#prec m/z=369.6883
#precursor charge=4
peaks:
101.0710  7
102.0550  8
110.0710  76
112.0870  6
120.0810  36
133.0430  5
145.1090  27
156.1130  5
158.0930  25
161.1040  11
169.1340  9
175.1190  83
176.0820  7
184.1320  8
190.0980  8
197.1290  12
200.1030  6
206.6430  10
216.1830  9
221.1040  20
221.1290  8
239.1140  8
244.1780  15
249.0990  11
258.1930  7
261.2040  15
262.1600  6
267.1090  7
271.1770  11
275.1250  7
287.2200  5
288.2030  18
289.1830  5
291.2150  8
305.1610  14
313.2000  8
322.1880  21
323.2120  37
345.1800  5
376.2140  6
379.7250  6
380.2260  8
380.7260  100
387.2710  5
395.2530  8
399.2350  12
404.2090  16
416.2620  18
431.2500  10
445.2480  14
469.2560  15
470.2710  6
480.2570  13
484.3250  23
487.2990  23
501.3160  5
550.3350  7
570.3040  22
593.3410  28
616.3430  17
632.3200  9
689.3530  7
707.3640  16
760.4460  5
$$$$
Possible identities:
1) [+144.1021]-VC[+57.0215]VEHHTFFR (99%)
Formula: C64[13C]3H98N19[15N]O16S
Monoisotopic mass: 1474.7261 Da
Precursor mass error: -1.4 ppm
Explained intensity: 43%
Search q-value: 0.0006
Peak identities:
immonium E: 102.06
immonium H: 110.07
immonium R-NH3: 112.09
immonium F: 120.08
immonium C(cam): 133.04
tag ion: 145.11
y1-NH3: 158.09
y1: 175.12
a1: 216.18
b1: 244.18
y2-NH3: 305.16
y2: 322.19
y5-H2O 2+: 345.18
a2: 376.21
b2: 404.21
y3: 469.26
y4: 570.30
b4: 632.32
y5-H2O: 689.35
y5: 707.36

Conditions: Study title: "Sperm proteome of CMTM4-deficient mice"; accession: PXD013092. The sample was obtained from Mus musculus. Cleavage enzyme: trypsin. Acquisition was done on Q Exactive.